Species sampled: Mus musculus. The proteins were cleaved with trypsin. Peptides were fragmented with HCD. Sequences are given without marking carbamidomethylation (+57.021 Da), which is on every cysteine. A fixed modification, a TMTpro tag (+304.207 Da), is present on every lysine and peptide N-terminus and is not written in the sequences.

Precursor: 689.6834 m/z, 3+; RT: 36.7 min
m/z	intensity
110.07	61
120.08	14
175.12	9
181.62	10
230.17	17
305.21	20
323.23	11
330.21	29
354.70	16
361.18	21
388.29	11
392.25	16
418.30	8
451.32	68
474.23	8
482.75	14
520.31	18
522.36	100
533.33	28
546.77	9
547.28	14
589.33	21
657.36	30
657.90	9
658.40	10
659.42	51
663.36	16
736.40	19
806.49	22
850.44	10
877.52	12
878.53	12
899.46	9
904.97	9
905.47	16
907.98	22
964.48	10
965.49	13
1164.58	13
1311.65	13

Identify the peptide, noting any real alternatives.
SQS(ph)FNNQAFHAK [almost certain]

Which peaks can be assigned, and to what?
522.36 is y2 | 451.32 is y1 | 110.07 is Imm-H | 659.42 is y3 | 330.21 is y3^2 | 806.49 is y4 | 589.33 is b3-H3PO4 | 305.21 is intact tag | 736.40 is b4-H3PO4 | 520.31 is b2 | 392.25 is b1 | 120.08 is Imm-F | 878.53 is y5+i | 877.52 is y5 | 850.44 is b5-H3PO4 | 964.48 is b6-H3PO4

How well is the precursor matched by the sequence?
Compared with the calculated m/z (689.6817), the error amounts to +2.5 ppm.

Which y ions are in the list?
y1, y2, y3, y4 and y5.

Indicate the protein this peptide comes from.
Serine/threonine-protein phosphatase 4 regulatory subunit 4 (Ppp4r4, Q8C0Y0), residues 775 to 786.

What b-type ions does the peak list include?
b1 and b2.